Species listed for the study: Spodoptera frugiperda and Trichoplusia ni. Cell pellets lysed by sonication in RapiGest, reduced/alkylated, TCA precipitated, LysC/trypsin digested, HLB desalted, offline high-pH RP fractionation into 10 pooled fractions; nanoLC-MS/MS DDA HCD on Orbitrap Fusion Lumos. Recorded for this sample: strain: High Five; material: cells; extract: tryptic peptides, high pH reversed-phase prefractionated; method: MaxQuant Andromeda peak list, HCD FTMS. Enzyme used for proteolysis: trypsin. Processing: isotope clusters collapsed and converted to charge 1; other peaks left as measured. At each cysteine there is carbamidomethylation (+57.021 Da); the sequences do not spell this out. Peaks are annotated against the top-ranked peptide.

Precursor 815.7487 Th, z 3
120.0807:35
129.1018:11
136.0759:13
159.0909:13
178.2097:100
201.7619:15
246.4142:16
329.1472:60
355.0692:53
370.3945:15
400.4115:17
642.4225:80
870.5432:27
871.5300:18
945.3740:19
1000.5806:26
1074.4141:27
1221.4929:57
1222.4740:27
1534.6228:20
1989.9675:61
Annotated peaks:
- imm(F), 120.0807
- y1-H2O+, 129.1018
- imm(Y), 136.0759
- y6+, 642.4225
- y8+, 870.5432
- b7+, 945.3740
- b8+, 1074.4141
- b9+, 1221.4929
Hits:
* YLPHCCNEFILQEVPTILAK - 0.90
Matched intensity: 38% | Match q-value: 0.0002 | Observed mass: 2444.224 Da | Stretches of unproven order: Y1-N7, I10-Q12, E13-V14, P15-K20